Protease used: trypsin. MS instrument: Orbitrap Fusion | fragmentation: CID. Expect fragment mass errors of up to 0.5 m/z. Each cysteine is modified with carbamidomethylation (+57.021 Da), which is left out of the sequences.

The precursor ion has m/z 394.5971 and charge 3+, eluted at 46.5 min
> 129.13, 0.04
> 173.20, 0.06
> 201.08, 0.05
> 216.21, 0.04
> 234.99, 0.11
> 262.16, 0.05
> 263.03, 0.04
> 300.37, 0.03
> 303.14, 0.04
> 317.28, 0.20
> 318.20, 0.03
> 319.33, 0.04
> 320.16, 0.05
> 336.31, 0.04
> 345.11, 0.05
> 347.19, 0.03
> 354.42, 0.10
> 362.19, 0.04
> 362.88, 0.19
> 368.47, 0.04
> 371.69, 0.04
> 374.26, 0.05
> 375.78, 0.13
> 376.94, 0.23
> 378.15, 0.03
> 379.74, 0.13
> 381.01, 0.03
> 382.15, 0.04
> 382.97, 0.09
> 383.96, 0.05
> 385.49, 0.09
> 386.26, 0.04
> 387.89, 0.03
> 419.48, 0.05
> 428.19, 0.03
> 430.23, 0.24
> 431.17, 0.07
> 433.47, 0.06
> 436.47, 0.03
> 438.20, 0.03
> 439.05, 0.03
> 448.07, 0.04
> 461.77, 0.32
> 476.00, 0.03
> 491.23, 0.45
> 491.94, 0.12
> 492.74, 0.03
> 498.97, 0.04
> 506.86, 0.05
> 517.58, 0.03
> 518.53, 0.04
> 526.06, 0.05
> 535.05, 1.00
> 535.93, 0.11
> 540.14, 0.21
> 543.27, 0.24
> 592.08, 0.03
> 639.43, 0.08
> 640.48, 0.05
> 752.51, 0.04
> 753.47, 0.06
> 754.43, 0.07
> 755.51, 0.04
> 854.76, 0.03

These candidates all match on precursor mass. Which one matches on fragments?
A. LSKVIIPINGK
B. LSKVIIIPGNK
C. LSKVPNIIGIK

Option: C; peptide: LSKVPNIIGIK. Matched b and y ion counts: 11 for A, 10 for B and 17 for C.

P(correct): 0.99
Fragment assignments:
201.08: b(2)
317.28: y(3)
376.94: b(7)^2+
428.19: b(4)
430.23: y(4)
431.17: y(4) 13C
461.77: b(9)^2+
491.23: y(9)^2+
535.05: y(10)^2+
543.27: y(5)
639.43: b(6)
752.51: b(7)
754.43: y(7)
755.51: y(7) 13C